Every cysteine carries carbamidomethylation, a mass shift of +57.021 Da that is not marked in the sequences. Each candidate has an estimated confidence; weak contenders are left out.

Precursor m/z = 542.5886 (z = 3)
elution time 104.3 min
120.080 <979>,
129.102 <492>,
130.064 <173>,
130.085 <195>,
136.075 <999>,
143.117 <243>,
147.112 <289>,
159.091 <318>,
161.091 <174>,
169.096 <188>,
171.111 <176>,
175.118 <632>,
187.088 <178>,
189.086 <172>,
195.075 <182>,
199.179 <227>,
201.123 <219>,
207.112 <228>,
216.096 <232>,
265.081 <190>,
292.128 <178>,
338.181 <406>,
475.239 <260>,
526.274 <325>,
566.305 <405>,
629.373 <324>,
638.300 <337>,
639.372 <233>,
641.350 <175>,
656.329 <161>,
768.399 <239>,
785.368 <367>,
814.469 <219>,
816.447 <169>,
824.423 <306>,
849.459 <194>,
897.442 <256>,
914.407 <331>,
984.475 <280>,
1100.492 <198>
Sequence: NPSQVWEFYHYR (confidence 0.99)
Mods: none
Formula: C77H100N20O20
Calculated monoisotopic mass: 1624.7423 Da
Precursor mass error: +1.0 ppm
Cleavages seen: 7 of 11
Protein: NAD-dependent protein deacylase sirtuin-5, mitochondrial (Sirt5, Q8K2C6)
Protein positions: 94-105
Taxon: Mus musculus
Observed mass: 1624.744 Da
Ions assigned: 120.080 = F immonium | 136.075 = Y immonium | 159.091 = W immonium | 175.118 = y(1) | 195.075 = b(2)-NH3 | 216.096 = SQ internal | 338.181 = y(2) | 475.239 = y(3) | 638.300 = y(4) | 785.368 = y(5) | 914.407 = y(6) | 1100.492 = y(7)

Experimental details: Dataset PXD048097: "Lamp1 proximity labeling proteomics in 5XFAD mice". Derived from Mus musculus. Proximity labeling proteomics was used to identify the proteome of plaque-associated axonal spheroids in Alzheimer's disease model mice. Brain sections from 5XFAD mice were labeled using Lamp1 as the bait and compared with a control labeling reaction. Conditions of this sample: treatment: proximity labeling with Lamp1 bait. Digestion protease: trypsin. MS instrument: Q Exactive | fragmentation: HCD.